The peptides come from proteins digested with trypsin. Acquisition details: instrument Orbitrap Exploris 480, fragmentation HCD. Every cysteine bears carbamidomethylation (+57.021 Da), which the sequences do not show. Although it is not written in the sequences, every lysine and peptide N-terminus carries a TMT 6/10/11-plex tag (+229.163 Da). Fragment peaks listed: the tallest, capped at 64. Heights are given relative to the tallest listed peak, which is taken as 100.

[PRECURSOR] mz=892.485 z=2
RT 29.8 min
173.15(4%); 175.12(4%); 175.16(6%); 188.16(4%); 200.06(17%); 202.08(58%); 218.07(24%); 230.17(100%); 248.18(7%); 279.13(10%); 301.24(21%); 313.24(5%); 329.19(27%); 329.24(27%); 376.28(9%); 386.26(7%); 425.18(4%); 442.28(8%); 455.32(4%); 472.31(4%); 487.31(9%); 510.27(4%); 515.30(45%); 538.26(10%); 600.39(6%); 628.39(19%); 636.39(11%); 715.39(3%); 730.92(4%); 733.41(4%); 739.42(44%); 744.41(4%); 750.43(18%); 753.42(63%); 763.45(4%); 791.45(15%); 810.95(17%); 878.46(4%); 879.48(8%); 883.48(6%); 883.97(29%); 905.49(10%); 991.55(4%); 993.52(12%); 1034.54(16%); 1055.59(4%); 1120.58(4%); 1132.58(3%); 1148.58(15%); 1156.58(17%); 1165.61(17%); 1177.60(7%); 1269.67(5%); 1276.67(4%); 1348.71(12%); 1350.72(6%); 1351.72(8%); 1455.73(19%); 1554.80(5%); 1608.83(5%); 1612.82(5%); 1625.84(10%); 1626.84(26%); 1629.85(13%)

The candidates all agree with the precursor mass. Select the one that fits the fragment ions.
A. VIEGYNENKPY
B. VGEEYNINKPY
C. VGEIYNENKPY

C fits best. How many b and y ions does each candidate match? 14 for A, 11 for B and 17 for C.

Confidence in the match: 99%
Annotated peaks:
230.17  tag ion
279.13  y2
301.24  a1
329.24  b1
386.26  b2
455.32  internal-KP
472.31  internal-NK
487.31  a3
515.30  b3
600.39  a4
628.39  b4
636.39  y3
715.39  internal-NENK
733.41  y4-NH3
744.41  b9-H2O(2+)
750.43  y4
753.42  b9(2+)
763.45  a5
791.45  b5
879.48  y5
883.48  precursor-H2O(2+)
883.97  precursor-NH3(2+)
905.49  b6
993.52  y6
1034.54  b7
1120.58  a8
1148.58  b8
1156.58  y7
1269.67  y8
1455.73  y10